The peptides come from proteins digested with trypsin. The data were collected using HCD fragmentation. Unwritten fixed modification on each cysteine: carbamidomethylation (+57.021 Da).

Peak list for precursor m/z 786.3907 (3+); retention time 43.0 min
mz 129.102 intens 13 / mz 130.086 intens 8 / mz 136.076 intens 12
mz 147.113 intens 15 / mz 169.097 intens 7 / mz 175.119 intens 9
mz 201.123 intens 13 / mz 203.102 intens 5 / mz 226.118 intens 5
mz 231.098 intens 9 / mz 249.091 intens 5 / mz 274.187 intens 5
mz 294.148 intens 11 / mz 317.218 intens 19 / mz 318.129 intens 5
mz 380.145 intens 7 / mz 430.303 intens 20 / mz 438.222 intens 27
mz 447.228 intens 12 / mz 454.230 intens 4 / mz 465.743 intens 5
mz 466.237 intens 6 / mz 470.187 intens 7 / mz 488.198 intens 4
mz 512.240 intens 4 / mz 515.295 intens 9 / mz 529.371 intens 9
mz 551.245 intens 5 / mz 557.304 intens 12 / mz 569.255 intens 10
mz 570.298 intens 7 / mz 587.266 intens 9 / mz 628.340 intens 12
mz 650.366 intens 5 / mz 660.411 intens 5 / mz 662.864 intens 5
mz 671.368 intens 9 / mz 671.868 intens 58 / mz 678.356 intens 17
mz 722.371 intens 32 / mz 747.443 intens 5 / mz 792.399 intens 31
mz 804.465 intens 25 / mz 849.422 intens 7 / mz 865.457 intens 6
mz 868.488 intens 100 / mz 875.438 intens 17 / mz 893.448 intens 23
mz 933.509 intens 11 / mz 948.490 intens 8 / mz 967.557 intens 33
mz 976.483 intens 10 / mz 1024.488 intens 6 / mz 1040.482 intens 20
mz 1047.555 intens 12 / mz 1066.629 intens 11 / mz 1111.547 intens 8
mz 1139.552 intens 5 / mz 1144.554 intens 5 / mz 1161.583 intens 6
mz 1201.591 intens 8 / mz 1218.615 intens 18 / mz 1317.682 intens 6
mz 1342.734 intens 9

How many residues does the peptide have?
Residue count: 22.

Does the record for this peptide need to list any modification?
Yes: oxidation on M9.

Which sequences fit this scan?
RLTGSYNTM(ox)VGNNEGSMVLGLK 0.90; or RLTGSYNTM(ox)VGNNEGSMVLGIK 0.05

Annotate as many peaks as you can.
129.102	y1-H2O
130.086	y1-NH3
136.076	imm Y
147.113	y1
249.091	int TM(ox)
317.218	y3
430.303	y4
438.222	b8-H2O++
447.228	b8++
515.295	b5
529.371	y5
650.366	a6
660.411	y6
678.356	b6
747.443	y7
792.399	b7
804.465	y8
865.457	a8
875.438	b8-H2O
893.448	b8
933.509	y9
976.483	b9-CH4SO
1040.482	b9
1047.555	y10
1139.552	b10
1161.583	y11
1201.591	y12-NH3
1218.615	y12
1317.682	y13